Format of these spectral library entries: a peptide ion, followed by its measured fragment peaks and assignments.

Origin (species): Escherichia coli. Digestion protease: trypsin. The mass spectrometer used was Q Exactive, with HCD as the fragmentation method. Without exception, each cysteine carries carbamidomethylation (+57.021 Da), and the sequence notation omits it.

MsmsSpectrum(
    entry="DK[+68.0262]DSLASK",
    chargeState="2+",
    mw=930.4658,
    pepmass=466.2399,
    MZ=np.array([106.960,129.102,130.087,138.092,147.113,150.232,152.107,152.120,160.024,169.133,171.149,173.128,175.120,181.097,197.129,199.144,216.134,225.123,234.145,287.171,295.130,298.139,305.181,312.155,316.151,322.141,367.169,375.505,382.204,387.187,396.404,408.725,409.172,418.266,427.185,432.250,448.217,496.208,505.299,602.317,604.328,620.326,659.860,669.758,735.376,826.427,968.047]),
    h=np.array([10,115,50,19,100,10,999,23,11,13,100,18,12,12,14,43,22,58,200,17,15,58,135,90,56,12,15,12,12,44,11,21,17,24,46,12,13,15,110,60,17,313,11,12,73,62,13]),
    ann=["","y1-H2O+","y1-NH3+","","y1+","","","","","","","","","","","","y2-H2O+","","y2+","y3-H2O+","b2-NH3+","internal-DSL-H2O","y3+","b2+","internal-DSL","","","","","internal-DSLA","","y7++","b3-H2O+","y4+","b3+","","","b4-H2O+","y5+","y6-H2O+","","y6+","","","","",""]
)
Probability correct: 99%

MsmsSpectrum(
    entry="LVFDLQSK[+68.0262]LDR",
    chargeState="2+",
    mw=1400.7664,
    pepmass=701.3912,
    MZ=np.array([101.071,104.053,110.072,120.081,129.102,130.065,130.086,136.076,143.118,147.113,152.107,158.092,159.091,169.134,171.113,175.119,185.165,190.053,201.124,213.087,213.160,219.149,229.118,235.106,242.150,263.103,268.167,272.178,278.154,284.124,284.160,290.147,359.265,362.172,368.182,369.203,376.186,381.249,403.230,451.220,475.256,522.258,567.327,599.353,609.407,668.838,669.340,686.384,740.321,784.330,793.524,796.432,797.420,814.442,843.443,854.369,864.568,892.480,927.527,935.603,967.449,1036.654,1042.553,1189.622]),
    h=np.array([37,77,191,542,145,45,91,170,72,137,999,35,76,97,45,350,905,49,79,94,449,100,41,71,76,158,64,50,38,59,42,85,35,68,122,34,70,49,90,74,66,46,35,99,38,87,115,403,135,46,40,43,109,376,39,121,60,42,276,88,41,149,317,630]),
    ann=["imm. Q","","","imm. F","","","","","","","","y1-NH3+","","","","y1+","a2+","","internal-DL-CO","","b2+","","internal-DL","internal-FD-CO","internal-LQ","internal-FD","","","","","internal-SK[+68.0262]","y2+","","internal-VFD","","","internal-FDL","","y3+","","b4+","","","y4+","","","","y5+","","","","y6-H2O+","y6-NH3+","y6+","","","","","y7+","","","","y8+","y9+"]
)
Probability correct: 99%

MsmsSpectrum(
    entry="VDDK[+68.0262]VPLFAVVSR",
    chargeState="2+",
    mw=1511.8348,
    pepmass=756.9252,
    MZ=np.array([101.071,102.055,110.072,120.081,129.103,130.065,136.076,140.118,147.113,152.107,159.092,167.119,169.097,169.134,173.129,175.119,183.149,187.108,197.129,199.108,200.139,201.123,204.135,211.145,212.102,215.102,215.139,216.098,225.123,227.103,237.123,243.134,254.151,262.151,268.202,296.197,312.156,347.157,358.215,361.221,400.255,411.227,425.243,427.182,429.250,455.174,460.290,498.259,508.240,526.251,528.323,531.325,571.325,580.302,597.329,625.322,627.393,678.396,685.401,871.514,888.531,915.491,987.602,989.593]),
    h=np.array([39,20,96,130,116,27,75,22,31,999,38,16,17,77,18,69,24,18,24,18,19,20,23,35,19,22,34,20,27,27,21,16,16,27,42,31,118,38,22,23,38,41,22,144,44,27,19,20,35,184,35,31,26,22,24,20,24,39,17,25,960,19,96,17]),
    ann=["","","","imm. F","","","","","","","","","","","","y1+","","a2+","","","","","","","","b2+","","","","","","","","y2+","","","","","internal-PLF","y3+","","internal-DK[+68.0262]V","","internal-DDK[+68.0262]","internal-PLFA","","y4+","a4+","b4-H2O+","b4+","","y5+","","","a5+","b5+","","y6+","","y8-NH3+","y8+","","y9+",""]
)
Probability correct: 99%

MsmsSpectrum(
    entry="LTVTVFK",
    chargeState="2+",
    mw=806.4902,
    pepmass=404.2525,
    MZ=np.array([101.108,103.076,110.072,112.087,115.087,120.081,125.108,129.102,130.087,136.075,142.123,147.113,152.107,155.118,156.078,169.134,173.129,175.119,183.112,187.144,197.128,199.181,201.123,215.139,219.149,223.065,227.176,257.161,276.170,282.182,284.161,294.148,294.181,300.191,302.172,303.170,312.153,339.205,348.192,359.160,378.135,379.140,383.229,393.251,399.211,401.239,406.131,419.266,420.203,436.258,450.144,493.739,494.297,528.251,549.339,563.225,575.355,593.367,676.410,694.413,704.395,710.415,724.374,839.398]),
    h=np.array([24,27,73,159,21,497,154,379,202,26,454,422,699,105,22,166,286,140,163,728,159,168,321,339,70,24,27,29,134,289,198,45,999,41,184,23,24,24,38,39,34,78,170,262,63,74,102,23,36,173,21,27,520,99,40,29,36,633,26,620,116,25,73,137]),
    ann=["imm. K","","","","","imm. F","","y1-H2O+","y1-NH3+","","","y1+","","","","","internal-TV-CO","","internal-TV-H2O","a2+","b2-H2O+","","internal-TV","b2+","","","","","y2-H2O+","internal-VTV-H2O","internal-TVT-H2O","","y2+","internal-VTV","internal-TVT","","","","internal-TVF","","","","","y3+","","internal-TVTV","","","","","","","y4+","","","","y5-H2O+","y5+","y6-H2O+","y6+","","","",""]
)
Probability correct: 99%